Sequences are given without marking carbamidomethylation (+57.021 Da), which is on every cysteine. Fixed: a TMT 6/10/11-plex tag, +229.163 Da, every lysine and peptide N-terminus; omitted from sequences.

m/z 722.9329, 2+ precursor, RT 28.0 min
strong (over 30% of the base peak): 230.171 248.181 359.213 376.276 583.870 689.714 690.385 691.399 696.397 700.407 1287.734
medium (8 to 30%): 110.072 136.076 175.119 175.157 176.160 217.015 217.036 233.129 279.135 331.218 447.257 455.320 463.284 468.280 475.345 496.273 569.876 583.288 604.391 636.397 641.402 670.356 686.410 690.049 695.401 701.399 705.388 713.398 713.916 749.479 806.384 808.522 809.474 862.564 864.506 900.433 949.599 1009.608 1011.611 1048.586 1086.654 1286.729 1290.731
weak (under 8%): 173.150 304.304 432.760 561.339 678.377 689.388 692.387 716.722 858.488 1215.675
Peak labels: imm. H at 110.072 | imm. Y at 136.076 | cleaved tag at 230.171 | y2 at 279.135 | a1 at 331.218 | b1 at 359.213 | a2 at 468.280 | b2 at 496.273 | b6^2 at 583.870 | y3 at 636.397 | b4-18 at 678.377 | b4 at 696.397 | y4 at 749.479 | b5 at 809.474 | y5 at 862.564 | y6 at 949.599 | y7 at 1086.654
Match: EHSLIKPY
Reliability: 0.99
Mods: only the fixed ones
Molecular formula: C62[13C]8H111N13[15N]2O17
Matched intensity: 38%
Bonds covered: 6 of 7
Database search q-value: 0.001
Protein: Lman2 protein (Lman2, B0BNG3)
Position in protein: 59-66
Protein's organism: Rattus norvegicus
Order not shown by the fragments: P7-Y8

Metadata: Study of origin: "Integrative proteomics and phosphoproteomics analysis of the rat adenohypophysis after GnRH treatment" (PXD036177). Sample species: Rattus norvegicus. Sample details: material: adenohypophysis; multiplexed conditions: negative control and GnRH (gonadorelin) treated. The protease used was trypsin. The instrument in this experiment was Q Exactive HF; ions were fragmented by HCD.